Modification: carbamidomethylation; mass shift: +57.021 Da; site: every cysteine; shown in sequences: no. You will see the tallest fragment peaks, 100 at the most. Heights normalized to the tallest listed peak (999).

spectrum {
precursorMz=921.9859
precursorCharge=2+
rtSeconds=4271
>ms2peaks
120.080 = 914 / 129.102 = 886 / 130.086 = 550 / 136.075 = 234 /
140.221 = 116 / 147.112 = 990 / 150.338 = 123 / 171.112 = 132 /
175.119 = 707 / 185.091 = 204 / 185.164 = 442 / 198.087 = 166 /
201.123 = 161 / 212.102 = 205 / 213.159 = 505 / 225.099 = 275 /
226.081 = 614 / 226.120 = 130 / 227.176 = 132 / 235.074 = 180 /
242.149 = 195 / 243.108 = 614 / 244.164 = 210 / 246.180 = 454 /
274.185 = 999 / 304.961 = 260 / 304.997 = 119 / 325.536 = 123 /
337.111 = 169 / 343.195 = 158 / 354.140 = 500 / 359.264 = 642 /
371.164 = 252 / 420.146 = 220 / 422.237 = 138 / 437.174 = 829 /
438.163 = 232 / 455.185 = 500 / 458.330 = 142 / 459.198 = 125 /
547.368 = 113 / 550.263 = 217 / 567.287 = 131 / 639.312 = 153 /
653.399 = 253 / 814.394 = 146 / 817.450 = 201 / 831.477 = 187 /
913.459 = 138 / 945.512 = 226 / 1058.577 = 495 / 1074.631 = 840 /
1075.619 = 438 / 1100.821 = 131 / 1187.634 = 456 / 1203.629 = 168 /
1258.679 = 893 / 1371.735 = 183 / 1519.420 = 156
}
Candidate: QNQTLAELQNNMVLVK (0.99)
Modified residues: none | Molecular formula: C78H135N23O26S | Theoretical neutral mass: 1841.9669 Da | Mass error: -5.3 ppm | Bond coverage: 12 of 15 | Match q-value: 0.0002 | Organism: Mus musculus
Annotation: y1 = 147.112; y2 = 246.180; y3 = 359.264; y4 = 458.330; y7 = 817.450; y8 = 945.512; y9 = 1058.577; y10 = 1187.634; y11 = 1258.679; y12 = 1371.735; b2 = 243.108; b3 = 371.164; y1-18 = 129.102; y1-17 = 130.086; b2-18 = 225.099; b2-17 = 226.081; b3-17 = 354.140; b4-17 = 455.185; b5-18 = 567.287; b6-17 = 639.312; parent-17^2+ = 913.459; int. QTL = 343.195; int. NNMV = 459.198

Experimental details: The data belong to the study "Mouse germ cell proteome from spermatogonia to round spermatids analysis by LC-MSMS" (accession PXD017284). The sample comes from Mus musculus. Recorded for this sample: material: male germ cells; fraction: fraction 4. Enzyme used for proteolysis: trypsin. Fragmentation was carried out by HCD, with Q Exactive HF as the instrument.